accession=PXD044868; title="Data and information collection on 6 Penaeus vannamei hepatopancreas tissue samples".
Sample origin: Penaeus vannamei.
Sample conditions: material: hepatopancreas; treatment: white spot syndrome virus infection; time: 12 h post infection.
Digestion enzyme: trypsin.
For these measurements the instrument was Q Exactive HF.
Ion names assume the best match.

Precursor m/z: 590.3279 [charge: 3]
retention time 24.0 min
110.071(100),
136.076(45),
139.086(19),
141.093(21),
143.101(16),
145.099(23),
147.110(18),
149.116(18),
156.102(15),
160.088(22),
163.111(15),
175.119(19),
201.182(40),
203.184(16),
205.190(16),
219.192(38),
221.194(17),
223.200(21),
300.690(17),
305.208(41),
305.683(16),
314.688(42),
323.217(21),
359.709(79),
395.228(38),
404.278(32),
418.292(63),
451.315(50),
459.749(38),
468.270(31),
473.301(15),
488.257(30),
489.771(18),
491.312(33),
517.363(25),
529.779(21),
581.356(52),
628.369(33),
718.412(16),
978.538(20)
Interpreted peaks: 451.315 -> y1 +K(+304.21), 978.538 -> y6, 489.771 -> y6 2+, 404.278 -> b1 +(+304.21)-V, 491.312 -> b2 +S, 628.369 -> b3 +H, 314.688 -> b3 2+, 473.301 -> b2-H2O, 305.683 -> b3-H2O 2+, 110.071 -> imm. H, 136.076 -> imm. Y
Candidates, best first: {"(+304.21)-VSHYPEDSVK(+304.21)": 0.99}
Modifications: an iTRAQ 8-plex tag on the N-terminus and an iTRAQ 8-plex tag on K10 | Calculated mass: 1767.9617 Da | Precursor error: +0.1 ppm | Backbone bonds with an ion: 5 of 9 | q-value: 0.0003 | Protein match: Protein PALS1 (C7M84_012786, A0A3R7M7A1) | Protein positions: 178-187 | Organism: Penaeus vannamei | Measured neutral mass: 1767.962 Da | Stretches of unproven order: P5-V9